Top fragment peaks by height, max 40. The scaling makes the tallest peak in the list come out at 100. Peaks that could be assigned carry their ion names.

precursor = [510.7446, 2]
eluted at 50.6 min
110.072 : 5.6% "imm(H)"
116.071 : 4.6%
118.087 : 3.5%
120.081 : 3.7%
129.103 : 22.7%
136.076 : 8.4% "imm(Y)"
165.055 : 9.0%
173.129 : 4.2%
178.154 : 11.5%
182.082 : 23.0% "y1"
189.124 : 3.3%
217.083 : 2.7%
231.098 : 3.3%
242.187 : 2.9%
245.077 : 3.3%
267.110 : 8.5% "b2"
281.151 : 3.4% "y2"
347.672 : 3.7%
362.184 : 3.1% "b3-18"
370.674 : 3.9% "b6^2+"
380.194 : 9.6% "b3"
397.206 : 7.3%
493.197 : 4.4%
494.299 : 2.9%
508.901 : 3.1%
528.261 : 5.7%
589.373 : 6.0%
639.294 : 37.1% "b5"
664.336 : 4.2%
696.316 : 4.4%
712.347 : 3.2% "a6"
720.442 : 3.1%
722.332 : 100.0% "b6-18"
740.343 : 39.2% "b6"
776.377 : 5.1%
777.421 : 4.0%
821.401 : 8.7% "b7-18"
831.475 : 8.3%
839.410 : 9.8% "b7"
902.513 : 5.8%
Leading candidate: HELMQTVY
Estimated confidence: 0.98
Not ruled out: none close
Mods: none; Chemical formula: C45H69N11O14S; Calculated mass: 1019.4746 Da; Protein match: TBC1 domain family member 30 (TBC1D30, Q9Y2I9)

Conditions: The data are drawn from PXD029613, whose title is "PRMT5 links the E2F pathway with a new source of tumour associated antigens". The sample originates from Homo sapiens. Immunopeptidomics of HLA class I peptides from HCT116 colon cancer cells treated with the PRMT5 inhibitor T1-44 or DMSO vehicle. The aim is to find retained-intron-derived peptides presented on MHC class I after PRMT5 inhibition. Sample details: strain: HCT116; material: colon cancer cells. No protease step here; the peptides were measured undigested. MS/MS acquired on Orbitrap Fusion Lumos.